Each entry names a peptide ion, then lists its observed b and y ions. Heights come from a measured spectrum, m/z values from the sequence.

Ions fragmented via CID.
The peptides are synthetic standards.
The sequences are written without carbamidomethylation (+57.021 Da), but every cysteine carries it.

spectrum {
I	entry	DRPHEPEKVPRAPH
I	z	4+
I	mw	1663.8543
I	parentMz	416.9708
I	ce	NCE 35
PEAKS
(515.793, 100) = y9^2
(344.198, 74) = y9^3
(318.148, 64) = b5^2
(506.247, 35) = b4
(253.627, 27) = b4^2
(577.320, 23) = y5
(635.290, 16) = b5
(402.746, 12) = y7^2
(503.936, 10) = b13^3
(432.898, 7) = y11^3
(676.389, 5) = y6
(467.267, 5) = y8^2
(465.249, 5) = y12^3
(338.698, 5) = y6^2
(156.077, 3) = y1
(804.484, 3) = y7
(289.164, 3) = y5^2
(580.315, 3) = y10^2
(431.196, 2) = b7^2
(272.135, 2) = b2
(366.675, 2) = b6^2
(387.212, 2) = y10^3
(495.244, 2) = b8^2
(363.521, 1) = b9^3
(480.268, 1) = y4
(240.638, 1) = y4^2
(324.167, 1) = y3
(517.283, 1) = y13^3
(369.188, 1) = b3
(544.778, 1) = b9^2
(395.872, 1) = b10^3
(933.526, 1) = y8
(861.385, 1) = b7
(330.498, 1) = b8^3
(226.134, 1) = y6^3
(212.435, 1) = b5^3
(193.112, 1) = y5^3
(593.304, 1) = b10^2
(169.421, 1) = b4^3
(185.098, 1) = b3^2
(697.370, 1) = y12^2
(732.342, 1) = b6
(127.068, 1) = y2^2
(989.480, 1) = b8
}

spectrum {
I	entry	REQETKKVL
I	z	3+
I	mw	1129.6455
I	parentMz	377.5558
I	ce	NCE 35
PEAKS
(294.708, 100) = y5^2
(543.252, 44) = b4
(500.283, 26) = b8^2
(414.210, 25) = b3
(286.151, 21) = b2
(450.749, 13) = b7^2
(487.360, 13) = y4
(359.229, 13) = y6^2
(359.265, 13) = y3
(132.102, 7) = y1
(423.258, 6) = y7^2
(772.395, 6) = b6
(588.408, 5) = y5
(231.170, 4) = y2
(322.654, 4) = b5^2
(644.300, 3) = b5
(244.184, 1) = y4^2
(207.608, 1) = b3^2
(717.451, 1) = y6
(845.509, 1) = y7
(143.579, 1) = b2^2
(180.136, 1) = y3^2
(900.490, 1) = b7
(974.552, 1) = y8
}

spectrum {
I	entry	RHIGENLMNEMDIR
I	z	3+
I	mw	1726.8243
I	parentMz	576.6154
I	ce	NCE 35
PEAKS
(410.725, 100) = b7^2
(777.356, 74) = y6
(777.364, 74) = b13^2
(720.822, 62) = b12^2
(476.245, 49) = b8^2
(533.267, 44) = b9^2
(597.788, 43) = b10^2
(288.203, 38) = y2
(568.265, 29) = y9^2
(534.270, 28) = y4
(354.183, 27) = b6^2
(663.308, 27) = b11^2
(663.313, 27) = y5
(908.396, 24) = y7
(820.442, 23) = b7
(707.358, 20) = b6
(403.230, 18) = y3
(717.839, 15) = y12^2
(511.244, 13) = y8^2
(951.483, 13) = b8
(407.251, 13) = b3
(661.297, 8) = y11^2
(332.160, 6) = y5^2
(593.315, 6) = b5
(389.182, 5) = y6^2
(294.167, 4) = b2
(297.161, 4) = b5^2
(1021.481, 4) = y8
(175.119, 4) = y1
(202.119, 2) = y3^2
(786.369, 2) = y13^2
(204.129, 1) = b3^2
(1135.523, 1) = y9
(1065.526, 1) = b9
(1194.568, 1) = b10
}

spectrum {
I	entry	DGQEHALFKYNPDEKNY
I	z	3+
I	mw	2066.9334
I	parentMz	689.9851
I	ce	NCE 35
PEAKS
(886.916, 100) = b15^2
(652.307, 66) = b11^2
(765.341, 60) = y6
(758.347, 47) = b13^2
(751.337, 42) = b7
(751.370, 42) = y12^2
(898.405, 37) = b8
(819.899, 33) = y13^2
(595.285, 25) = b10^2
(553.262, 23) = y4
(638.253, 20) = b6
(668.289, 19) = y5
(879.384, 19) = y7
(943.937, 18) = b16^2
(567.216, 18) = b5
(884.420, 17) = y14^2
(659.309, 16) = y10^2
(585.775, 15) = y9^2
(822.868, 14) = b14^2
(1026.500, 13) = b9
(1042.448, 11) = y8
(715.851, 10) = y11^2
(296.124, 9) = y2
(383.174, 7) = y6^2
(1303.607, 5) = b11
(700.833, 5) = b12^2
(430.157, 5) = b4
(424.219, 4) = y3
(513.754, 4) = b9^2
(301.114, 3) = b3
(1189.564, 3) = b10
(440.196, 3) = y7^2
(948.450, 2) = y15^2
(284.112, 2) = b5^2
(376.172, 2) = b7^2
(1170.543, 1) = y9
(277.134, 1) = y4^2
(1515.686, 1) = b13
(1317.611, 1) = y10
(1430.695, 1) = y11
(1644.729, 1) = b14
(1400.659, 1) = b12
(1501.732, 1) = y12
}